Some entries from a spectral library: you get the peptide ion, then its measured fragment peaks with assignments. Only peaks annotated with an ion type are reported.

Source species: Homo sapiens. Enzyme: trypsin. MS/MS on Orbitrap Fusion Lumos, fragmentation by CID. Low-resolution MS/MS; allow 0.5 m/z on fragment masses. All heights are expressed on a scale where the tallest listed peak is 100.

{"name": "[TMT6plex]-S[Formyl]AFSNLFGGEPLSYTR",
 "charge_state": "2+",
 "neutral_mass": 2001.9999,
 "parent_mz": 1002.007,
 "productMz": [416.13,563.24,719.32,736.34,764.38,849.46,877.40,922.43,993.14,1024.46,1081.44,1126.45,1127.26,1138.45,1239.56,1267.57,1353.65,1440.63,1477.69,1587.58],
 "intensity": [10,13,9,100,30,15,46,14,23,32,12,41,9,9,35,87,21,29,11,13],
 "assignment": ["b2","b3","y6-NH3","y6","b5","a6","b6","y8","parent-H2O 2+","b7","b8","y10","y10 isotope","b9","y11","b10","y12","y13","b12","y14"]}
Posterior probability: 0.90

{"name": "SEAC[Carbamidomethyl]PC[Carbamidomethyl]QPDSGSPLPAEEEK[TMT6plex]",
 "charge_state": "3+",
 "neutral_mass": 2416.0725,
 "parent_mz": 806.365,
 "productMz": [376.24,448.11,466.37,505.23,571.59,615.04,634.35,635.36,643.55,705.21,763.39,793.21,815.24,816.23,833.26,834.27,857.41,931.46,932.42,985.96,1132.30,1276.33,1277.39,1486.47],
 "intensity": [3,8,28,4,11,4,6,2,6,4,5,100,3,5,32,20,6,10,7,52,2,3,3,5],
 "assignment": ["y1","b4","y6 2+","y2","y8 2+","y9 2+","y3","y3 isotope","y10 2+","b6","y4","y13 2+","b7-H2O","b7-NH3","b7","b7 isotope","y14 2+","y6","y6 isotope","y16 2+","b10","b12","b12 isotope","b14"]}
Posterior probability: 0.99